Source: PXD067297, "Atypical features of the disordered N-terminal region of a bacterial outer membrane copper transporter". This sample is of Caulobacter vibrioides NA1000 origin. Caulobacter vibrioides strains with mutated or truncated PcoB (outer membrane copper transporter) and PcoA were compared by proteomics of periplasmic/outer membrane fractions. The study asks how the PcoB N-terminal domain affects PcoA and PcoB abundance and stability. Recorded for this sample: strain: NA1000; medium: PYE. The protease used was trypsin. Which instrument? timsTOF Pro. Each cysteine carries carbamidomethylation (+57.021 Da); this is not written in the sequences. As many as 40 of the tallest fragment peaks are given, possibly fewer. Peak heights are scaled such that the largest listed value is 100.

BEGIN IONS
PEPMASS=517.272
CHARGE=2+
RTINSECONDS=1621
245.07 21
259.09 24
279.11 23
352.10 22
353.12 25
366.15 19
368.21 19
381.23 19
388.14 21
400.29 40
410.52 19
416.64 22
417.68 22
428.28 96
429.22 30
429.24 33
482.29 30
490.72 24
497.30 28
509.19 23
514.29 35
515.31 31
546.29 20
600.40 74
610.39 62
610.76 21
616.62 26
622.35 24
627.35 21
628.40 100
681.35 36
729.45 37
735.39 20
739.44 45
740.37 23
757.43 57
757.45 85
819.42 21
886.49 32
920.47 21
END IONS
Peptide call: KSLVSLEEE
Match probability: 75%
Other possibilities: KSLVSIEEE (prob. 25%)
The sequence fits with Ile and with Leu.
Precursor neutral mass: 1032.529 Da
Explained peaks for the leading candidate:
- y2-H2O, 259.09
- y3-H2O, 388.14
- a4, 400.29
- b4, 428.28
- b5-H2O, 497.30
- b5, 515.31
- b6-H2O, 610.39
- b6, 628.40
- a7, 729.45
- b7-H2O, 739.44
- b7, 757.45
- b8, 886.49